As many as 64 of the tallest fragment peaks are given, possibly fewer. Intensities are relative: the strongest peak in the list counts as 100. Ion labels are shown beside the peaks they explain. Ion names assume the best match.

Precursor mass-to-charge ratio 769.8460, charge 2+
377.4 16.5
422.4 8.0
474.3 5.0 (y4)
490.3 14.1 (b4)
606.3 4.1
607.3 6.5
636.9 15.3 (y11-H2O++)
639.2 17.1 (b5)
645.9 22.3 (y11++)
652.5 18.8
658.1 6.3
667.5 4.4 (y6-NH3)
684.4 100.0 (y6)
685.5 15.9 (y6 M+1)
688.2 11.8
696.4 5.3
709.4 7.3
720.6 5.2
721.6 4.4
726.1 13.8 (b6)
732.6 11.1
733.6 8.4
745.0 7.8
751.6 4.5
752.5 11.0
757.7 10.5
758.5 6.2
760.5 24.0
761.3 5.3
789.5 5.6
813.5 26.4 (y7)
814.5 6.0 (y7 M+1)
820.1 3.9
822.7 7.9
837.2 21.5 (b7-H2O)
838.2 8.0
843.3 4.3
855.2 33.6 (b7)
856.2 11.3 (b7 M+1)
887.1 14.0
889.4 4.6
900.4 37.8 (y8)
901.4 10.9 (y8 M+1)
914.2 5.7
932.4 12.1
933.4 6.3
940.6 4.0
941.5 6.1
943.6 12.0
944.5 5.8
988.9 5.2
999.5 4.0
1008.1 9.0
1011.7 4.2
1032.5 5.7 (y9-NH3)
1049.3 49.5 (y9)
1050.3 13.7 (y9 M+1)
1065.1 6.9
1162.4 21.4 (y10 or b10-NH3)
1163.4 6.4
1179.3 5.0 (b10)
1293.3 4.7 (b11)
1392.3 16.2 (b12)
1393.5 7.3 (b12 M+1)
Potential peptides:
  C(mmts)VQLC(mmts)SEPLNNVK | 99%
Theoretical neutral mass: 1537.6761 Da
Error: +0.9 ppm
Bonds covered: 9 of 12
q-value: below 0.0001
Protein: Protein FAM136A (BEMITA_LOCUS13282, A0A9P0ANB6)
Order not fixed by the main ion series: C1-V2, Q3-L4, P8-L9

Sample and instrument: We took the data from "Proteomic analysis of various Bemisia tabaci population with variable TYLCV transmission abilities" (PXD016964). The sample was obtained from Bemisia tabaci. The protease here was trypsin. Acquisition instrument: LTQ Orbitrap Velos. Fragments were measured at unit resolution, so match them within 0.5 m/z.